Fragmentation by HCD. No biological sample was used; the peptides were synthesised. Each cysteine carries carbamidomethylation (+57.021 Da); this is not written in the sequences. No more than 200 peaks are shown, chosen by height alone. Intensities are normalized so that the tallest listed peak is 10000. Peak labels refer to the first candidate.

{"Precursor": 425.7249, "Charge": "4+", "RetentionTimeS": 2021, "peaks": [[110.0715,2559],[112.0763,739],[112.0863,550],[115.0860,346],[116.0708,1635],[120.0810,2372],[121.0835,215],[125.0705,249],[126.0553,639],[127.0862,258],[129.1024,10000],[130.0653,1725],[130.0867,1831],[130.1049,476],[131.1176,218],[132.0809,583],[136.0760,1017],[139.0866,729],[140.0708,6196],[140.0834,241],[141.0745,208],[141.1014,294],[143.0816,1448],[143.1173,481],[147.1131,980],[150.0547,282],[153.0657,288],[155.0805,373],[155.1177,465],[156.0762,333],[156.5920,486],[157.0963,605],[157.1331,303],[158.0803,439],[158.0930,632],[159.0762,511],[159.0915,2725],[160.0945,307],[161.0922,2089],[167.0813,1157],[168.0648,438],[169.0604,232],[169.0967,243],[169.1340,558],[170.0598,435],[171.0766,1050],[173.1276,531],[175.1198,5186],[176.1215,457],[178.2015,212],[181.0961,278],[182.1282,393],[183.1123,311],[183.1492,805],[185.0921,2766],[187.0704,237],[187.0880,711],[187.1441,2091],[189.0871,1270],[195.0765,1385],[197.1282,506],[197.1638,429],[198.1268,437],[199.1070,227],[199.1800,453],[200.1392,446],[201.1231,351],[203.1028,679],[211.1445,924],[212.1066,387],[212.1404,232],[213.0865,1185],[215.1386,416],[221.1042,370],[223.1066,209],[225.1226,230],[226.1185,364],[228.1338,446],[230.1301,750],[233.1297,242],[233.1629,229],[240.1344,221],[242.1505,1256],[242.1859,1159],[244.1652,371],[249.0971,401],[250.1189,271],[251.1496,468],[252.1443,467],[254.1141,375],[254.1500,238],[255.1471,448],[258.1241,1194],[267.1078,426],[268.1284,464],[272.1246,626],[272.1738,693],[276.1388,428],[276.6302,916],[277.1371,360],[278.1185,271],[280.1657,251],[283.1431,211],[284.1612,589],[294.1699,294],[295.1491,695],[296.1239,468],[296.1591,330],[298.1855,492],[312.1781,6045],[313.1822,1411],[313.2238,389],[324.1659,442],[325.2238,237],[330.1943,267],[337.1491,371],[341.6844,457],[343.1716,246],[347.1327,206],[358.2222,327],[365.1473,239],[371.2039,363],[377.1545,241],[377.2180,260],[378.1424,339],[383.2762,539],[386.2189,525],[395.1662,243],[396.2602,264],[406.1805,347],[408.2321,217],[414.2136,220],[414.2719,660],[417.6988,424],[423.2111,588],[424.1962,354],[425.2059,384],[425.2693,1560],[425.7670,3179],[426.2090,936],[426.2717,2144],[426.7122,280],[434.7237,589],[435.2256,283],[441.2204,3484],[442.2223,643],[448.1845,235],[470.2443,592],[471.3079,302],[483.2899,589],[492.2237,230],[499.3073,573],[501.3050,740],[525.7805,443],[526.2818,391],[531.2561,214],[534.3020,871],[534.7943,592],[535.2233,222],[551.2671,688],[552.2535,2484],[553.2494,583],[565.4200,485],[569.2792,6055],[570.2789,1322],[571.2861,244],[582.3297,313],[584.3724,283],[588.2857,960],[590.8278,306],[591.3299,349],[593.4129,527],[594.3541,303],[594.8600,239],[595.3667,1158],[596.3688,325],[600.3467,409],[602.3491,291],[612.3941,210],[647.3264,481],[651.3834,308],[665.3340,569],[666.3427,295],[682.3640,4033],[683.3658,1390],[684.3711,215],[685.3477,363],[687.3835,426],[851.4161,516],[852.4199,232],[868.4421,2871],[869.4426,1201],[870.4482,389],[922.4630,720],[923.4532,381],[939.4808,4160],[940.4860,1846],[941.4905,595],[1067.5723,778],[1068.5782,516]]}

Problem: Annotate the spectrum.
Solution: 110.0715 imm. H, 112.0863 imm. R-NH3, 156.5920 y2(2+), 158.0930 y1-NH3, 159.0915 imm. W, 160.0945 imm. W+i, 161.0922 int. TS-CO, 171.0766 int. TS-H2O, 175.1198 y1, 176.1215 y1+i, 187.1441 int. TL-CO, 189.0871 int. TS, 197.1282 int. TL-H2O, 200.1392 int. KA, 203.1028 a2, 212.1066 y3-H2O(2+), 213.0865 b2-H2O, 215.1386 int. TL, 230.1301 int. AW-CO, 242.1505 int. LQ, 242.1859 int. LK, 249.0971 int. EH-H2O, 258.1241 int. AW, 267.1078 int. EH, 276.1388 y4-H2O(2+), 276.6302 y4-NH3(2+), 294.1699 y2-H2O, 295.1491 y2-NH3, 312.1781 y2, 313.1822 y2+i, 313.2238 int. LKA, 341.6844 y5(2+), 377.1545 int. QEH-H2O, 386.2189 int. KAW, 395.1662 int. QEH, 414.2719 int. TLKA, 423.2111 y3-H2O, 434.7237 y6(2+), 435.2256 y6(2+)+i, 441.2204 y3, 442.2223 y3+i, 470.2443 y7(2+), 525.7805 y8-NH3(2+), 526.2818 y8-NH3(2+)+i, 551.2671 y4-H2O, 552.2535 y4-NH3, 569.2792 y4, 570.2789 y4+i, 571.2861 y4+2i, 590.8278 y9(2+), 591.3299 y9(2+)+i, 665.3340 y5-NH3, 666.3427 y5-NH3+i, 682.3640 y5, 683.3658 y5+i, 684.3711 y5+2i, 851.4161 y6-NH3, 852.4199 y6-NH3+i, 868.4421 y6, 869.4426 y6+i, 870.4482 y6+2i, 922.4630 y7-NH3, 939.4808 y7, 940.4860 y7+i, 941.4905 y7+2i, 1067.5723 y8, 1068.5782 y8+i

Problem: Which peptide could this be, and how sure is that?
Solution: ETTSTLKAWLQEHR
Match probability: 99%

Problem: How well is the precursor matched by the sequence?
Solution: That is an error of +0.9 ppm, since the calculated m/z is 425.7245.

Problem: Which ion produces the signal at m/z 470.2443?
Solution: m/z 470.2443 represents y7(2+), namely the last 7 residues (AWLQEHR), charge 2+.

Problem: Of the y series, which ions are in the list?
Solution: y1, y2, y3, y4, y5, y6, y7, y8 and y9.